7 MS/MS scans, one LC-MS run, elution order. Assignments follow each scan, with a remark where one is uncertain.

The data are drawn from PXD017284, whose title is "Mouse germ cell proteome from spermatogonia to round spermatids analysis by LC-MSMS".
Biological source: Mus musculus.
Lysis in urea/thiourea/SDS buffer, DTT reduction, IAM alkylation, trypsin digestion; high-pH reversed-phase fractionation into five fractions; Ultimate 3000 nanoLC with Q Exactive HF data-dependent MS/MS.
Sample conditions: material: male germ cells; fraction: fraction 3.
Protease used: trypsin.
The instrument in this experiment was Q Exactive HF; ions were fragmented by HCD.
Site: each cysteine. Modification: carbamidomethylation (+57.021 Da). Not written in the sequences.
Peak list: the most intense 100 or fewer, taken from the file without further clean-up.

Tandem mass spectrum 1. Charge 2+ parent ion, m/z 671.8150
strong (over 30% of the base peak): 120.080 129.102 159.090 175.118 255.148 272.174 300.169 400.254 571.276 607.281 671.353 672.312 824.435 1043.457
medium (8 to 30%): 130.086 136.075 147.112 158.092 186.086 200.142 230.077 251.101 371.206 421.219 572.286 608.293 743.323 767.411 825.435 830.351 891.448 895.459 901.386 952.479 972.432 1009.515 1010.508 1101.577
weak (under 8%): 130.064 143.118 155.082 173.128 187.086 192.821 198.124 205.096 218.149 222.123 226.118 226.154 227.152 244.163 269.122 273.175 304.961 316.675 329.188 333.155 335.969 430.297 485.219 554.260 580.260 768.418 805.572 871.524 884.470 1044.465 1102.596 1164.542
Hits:
1) WLAAASGN[Deamidated]HCVR (prob. 98%)
Molecular formula: C57H87N19O17S; Calculated monoisotopic mass: 1341.6248 Da
Fragment annotation:
- y1-17, 158.092
- immonium W, 159.090
- y1, 175.118
- a2, 272.174
- a2 M+1, 273.175
- b2, 300.169
- b3, 371.206
- y4, 571.276
- y6, 743.323
- y7, 830.351
- y8, 901.386
- y9, 972.432
- y10, 1043.457
- y10 M+1, 1044.465

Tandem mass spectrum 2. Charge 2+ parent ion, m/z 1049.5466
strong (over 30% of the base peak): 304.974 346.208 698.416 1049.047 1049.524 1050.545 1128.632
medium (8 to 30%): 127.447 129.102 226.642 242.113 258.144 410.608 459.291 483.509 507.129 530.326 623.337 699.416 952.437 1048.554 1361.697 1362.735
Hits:
1) GPSISADQNVSQSKPAALAQK isolated at M+1 (prob. 90%)
Molecular formula: C88H149N27O32; Calculated monoisotopic mass: 2096.0862 Da
Fragment annotation:
- y1-18, 129.102
- b3, 242.113
- y2-17, 258.144
- y3, 346.208
- y4, 459.291
- y5, 530.326
- y7, 698.416
- y7 M+1, 699.416
- b10-17, 952.437
- prec(2+), 1049.047
- y11, 1128.632

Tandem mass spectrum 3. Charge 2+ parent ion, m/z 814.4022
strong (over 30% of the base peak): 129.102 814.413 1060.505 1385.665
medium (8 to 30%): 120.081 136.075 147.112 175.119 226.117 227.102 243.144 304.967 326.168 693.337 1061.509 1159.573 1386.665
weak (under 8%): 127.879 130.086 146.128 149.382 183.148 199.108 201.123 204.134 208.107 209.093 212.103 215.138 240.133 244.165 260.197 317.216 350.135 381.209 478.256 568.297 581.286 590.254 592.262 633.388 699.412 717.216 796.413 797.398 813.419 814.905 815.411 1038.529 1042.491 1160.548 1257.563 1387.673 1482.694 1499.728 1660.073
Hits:
1) KNPEVPVNFAEFSK, carrying a sodium ion in place of a proton (+21.982 Da) at an undetermined site (prob. 40%)
Fragment annotation:
- immonium F, 120.081
- y1-18, 129.102
- y1-17, 130.086
- y1, 147.112
- int PE-28, 199.108
- int PE-18, 209.093
- int NP, 212.103
- b2-17, 226.117
- int PE, 227.102
- b2, 243.144
- int PEV, 326.168
- y3, 381.209
- y12(2+), 693.337
- y9-18, 1042.491
- y9, 1060.505
- y9 M+1, 1061.509
- y10, 1159.573
- y12, 1385.665
- y12 M+1, 1386.665
- y12 M+2, 1387.673
- y13-17, 1482.694

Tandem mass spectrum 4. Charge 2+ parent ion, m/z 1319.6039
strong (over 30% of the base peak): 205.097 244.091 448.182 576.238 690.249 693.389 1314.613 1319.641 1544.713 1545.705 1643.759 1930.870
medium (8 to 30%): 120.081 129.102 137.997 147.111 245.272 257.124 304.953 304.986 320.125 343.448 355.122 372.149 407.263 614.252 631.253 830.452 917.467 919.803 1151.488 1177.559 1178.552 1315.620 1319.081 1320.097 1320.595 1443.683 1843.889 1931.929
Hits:
1) GFDQQMSSLVTEHMESHGTQFLK isolated at M+1 (prob. 99%)
Molecular formula: C113H173N31O38S2; Calculated monoisotopic mass: 2636.1999 Da
Fragment annotation:
- immonium F, 120.081
- y1-18, 129.102
- y1, 147.111
- b2, 205.097
- int DQ, 244.091
- int QQ, 257.124
- b3, 320.125
- int DQQ, 372.149
- y3, 407.263
- b4, 448.182
- b5, 576.238
- b6-17, 690.249
- y6, 693.389
- y7, 830.452
- y8, 917.467
- y10, 1177.559
- y10 M+1, 1178.552
- y11, 1314.613
- y11 M+1, 1315.620
- y12, 1443.683
- y13, 1544.713
- y13 M+1, 1545.705
- y14, 1643.759
- y16, 1843.889

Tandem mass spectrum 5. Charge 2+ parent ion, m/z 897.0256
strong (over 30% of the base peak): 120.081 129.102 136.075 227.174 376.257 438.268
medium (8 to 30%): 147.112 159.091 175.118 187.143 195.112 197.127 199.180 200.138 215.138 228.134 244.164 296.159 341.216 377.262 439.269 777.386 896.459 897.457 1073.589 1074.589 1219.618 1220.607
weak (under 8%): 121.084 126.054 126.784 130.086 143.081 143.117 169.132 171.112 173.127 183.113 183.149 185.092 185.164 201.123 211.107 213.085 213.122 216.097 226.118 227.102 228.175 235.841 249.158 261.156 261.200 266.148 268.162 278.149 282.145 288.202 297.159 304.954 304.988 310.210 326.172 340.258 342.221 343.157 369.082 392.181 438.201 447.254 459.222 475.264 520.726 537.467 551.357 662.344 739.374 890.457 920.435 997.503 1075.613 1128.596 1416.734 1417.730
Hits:
1) LLLTSQEETILLPPPK isolated at M+1 (prob. 99%)
Molecular formula: C83H142N18O25; Calculated monoisotopic mass: 1791.0394 Da
Fragment annotation:
- y1-18, 129.102
- y1-17, 130.086
- y1, 147.112
- a2, 199.180
- b2, 227.174
- b2 M+1, 228.175
- y2, 244.164
- b3, 340.258
- y3, 341.216
- y3 M+1, 342.221
- y4, 438.268
- y4 M+1, 439.269
- y5, 551.357

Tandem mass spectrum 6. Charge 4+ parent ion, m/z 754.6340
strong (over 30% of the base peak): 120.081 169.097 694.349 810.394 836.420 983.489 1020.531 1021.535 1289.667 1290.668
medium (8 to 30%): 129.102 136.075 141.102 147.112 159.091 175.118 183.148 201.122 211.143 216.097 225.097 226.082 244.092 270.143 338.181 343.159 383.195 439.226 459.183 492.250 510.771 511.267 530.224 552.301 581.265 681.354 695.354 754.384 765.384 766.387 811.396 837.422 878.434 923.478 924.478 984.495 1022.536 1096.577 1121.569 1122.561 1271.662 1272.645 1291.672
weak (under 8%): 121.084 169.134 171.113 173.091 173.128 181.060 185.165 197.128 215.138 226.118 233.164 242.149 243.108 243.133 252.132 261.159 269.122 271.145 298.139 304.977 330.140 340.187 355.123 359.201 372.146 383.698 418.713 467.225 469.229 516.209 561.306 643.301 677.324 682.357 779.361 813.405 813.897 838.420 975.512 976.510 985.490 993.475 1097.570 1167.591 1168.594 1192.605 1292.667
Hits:
1) SHIENIAAFLASQNEVPATPLEELTYR isolated at M+2 (prob. 98%)
Molecular formula: C134H209N35O44; Calculated monoisotopic mass: 3012.5193 Da
Fragment annotation:
- immonium F, 120.081
- immonium F M+1, 121.084
- immonium Y, 136.075
- int PA-28, 141.102
- int PA, 169.097
- int VP-28, 169.134
- int AT, 173.091
- y1, 175.118
- int PL-28, 183.148
- int VP, 197.128
- int PL, 211.143
- int LT, 215.138
- int SQ, 216.097
- b2, 225.097
- int EN-18, 226.082
- int FL-28, 233.164
- int QN, 243.108
- int IE, 243.133
- int EN, 244.092
- int PAT-18, 252.132
- int FL, 261.159
- int PAT, 270.143
- int PAT M+1, 271.145
- int SQN, 330.140
- b3, 338.181
- int PLE, 340.187
- int NEV, 343.159
- int QNE, 372.146
- b7(2+), 383.195
- b7(2+) M+1, 383.698
- b8(2+), 418.713
- y3, 439.226
- int SQNE, 459.183
- b4, 467.225
- int PLEE, 469.229
- b9(2+), 492.250
- y8(2+), 510.771
- y8(2+) M+1, 511.267
- b5, 581.265
- b6-17, 677.324
- y5, 681.354
- y5 M+1, 682.357
- b6, 694.349
- b6 M+1, 695.354
- b7, 765.384
- b7 M+1, 766.387
- y6, 810.394
- y6 M+1, 811.396
- b8, 836.420
- b8 M+1, 837.422
- b8 M+2, 838.420
- y7, 923.478
- y7 M+1, 924.478
- b9, 983.489
- b9 M+1, 984.495
- b9 M+2, 985.490
- y8, 1020.531
- y8 M+1, 1021.535
- y8 M+2, 1022.536
- b10, 1096.577
- y9, 1121.569
- y10, 1192.605
- y11-18, 1271.662
- y11-17, 1272.645
- y11, 1289.667
- y11 M+1, 1290.668
- y11 M+2, 1291.672
- y11 M+3, 1292.667

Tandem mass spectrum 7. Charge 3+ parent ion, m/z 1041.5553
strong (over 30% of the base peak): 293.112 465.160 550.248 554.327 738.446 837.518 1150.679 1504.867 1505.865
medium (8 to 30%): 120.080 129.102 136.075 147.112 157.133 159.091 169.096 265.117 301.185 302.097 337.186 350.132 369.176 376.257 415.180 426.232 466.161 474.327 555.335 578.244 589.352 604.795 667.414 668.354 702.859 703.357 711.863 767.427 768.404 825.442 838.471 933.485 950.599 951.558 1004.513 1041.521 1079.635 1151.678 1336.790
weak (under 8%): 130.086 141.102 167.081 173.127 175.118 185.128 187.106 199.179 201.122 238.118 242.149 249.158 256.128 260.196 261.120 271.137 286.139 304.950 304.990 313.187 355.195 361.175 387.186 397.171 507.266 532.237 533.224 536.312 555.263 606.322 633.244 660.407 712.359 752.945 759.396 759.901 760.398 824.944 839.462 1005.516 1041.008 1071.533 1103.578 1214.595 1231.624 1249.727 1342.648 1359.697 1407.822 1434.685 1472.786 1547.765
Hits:
1) Q[Deamidated]TTAILQQRYEGDIPASVAELVALPGVGPK (prob. 55%)
2) QTTAILQ[Deamidated]QRYEGDIPASVAELVALPGVGPK (prob. 20%)
3) QTTAILQQ[Deamidated]RYEGDIPASVAELVALPGVGPK (prob. 15%)
Fragment annotation (top candidate):
- y1-18, 129.102
- y1-17, 130.086
- immonium Y, 136.075
- y1, 147.112
- int PAS-18, 238.118
- int PAS, 256.128
- int GDI, 286.139
- y3, 301.185
- int EGD, 302.097
- int YEG, 350.132
- int PASV, 355.195
- int SVAE, 387.186
- int EGDI, 415.180
- int PASVA, 426.232
- int YEGD, 465.160
- int YEGD M+1, 466.161
- y6, 554.327
- y6 M+1, 555.335
- y7, 667.414
- y8, 738.446
- y16(2+), 752.945
- y9, 837.518
- y10, 950.599
- y11, 1079.635
- y12, 1150.679
- y12 M+1, 1151.678
- y14, 1336.790
- y15, 1407.822
- y16, 1504.867
- y16 M+1, 1505.865